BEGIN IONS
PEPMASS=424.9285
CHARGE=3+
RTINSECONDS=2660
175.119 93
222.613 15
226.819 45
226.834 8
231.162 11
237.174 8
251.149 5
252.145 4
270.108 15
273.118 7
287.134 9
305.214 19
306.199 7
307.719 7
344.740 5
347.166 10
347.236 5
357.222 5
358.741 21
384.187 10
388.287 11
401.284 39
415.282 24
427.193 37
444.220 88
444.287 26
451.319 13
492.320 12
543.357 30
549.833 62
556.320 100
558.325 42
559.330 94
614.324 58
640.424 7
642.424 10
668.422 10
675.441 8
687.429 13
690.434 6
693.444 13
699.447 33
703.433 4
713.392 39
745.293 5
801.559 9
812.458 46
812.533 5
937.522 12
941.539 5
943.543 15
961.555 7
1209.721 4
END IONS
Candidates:
- (tmtpro)-RVVGLPGDR | 99%
Molecular formula: C49[13C]7H98N16[15N]2O15
Calculated monoisotopic mass: 1271.7635 Da
Mass error: +0.2 ppm
Explained intensity: 53%
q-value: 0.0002
Order not fixed by the main ion series: none
Peaks accounted for: 175.119 (y1) | 222.613 (y4 2+) | 231.162 (b1 2+) | 270.108 (internal-PGD) | 273.118 (y2-NH3) | 305.214 (cleaved tag) | 347.166 (y3) | 358.741 (b4 2+) | 415.282 (b5 2+) | 427.193 (y4-NH3) | 444.220 (y4) | 492.320 (b7 2+) | 543.357 (b2-NH3) | 549.833 (b8 2+) | 614.324 (y6) | 642.424 (b3-NH3) | 699.447 (b4-NH3) | 713.392 (y7) | 812.458 (y8) | 812.533 (b5-NH3)

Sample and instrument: Biological source: Bdellovibrio bacteriovorus HD100. Sample conditions: strain: HD100 and K-12 MG1655; material: cell pellet; genotype: wild type; medium: Ca/HEPES buffer. For digestion, trypsin was used. The experiment used Orbitrap Fusion Lumos as its mass spectrometer.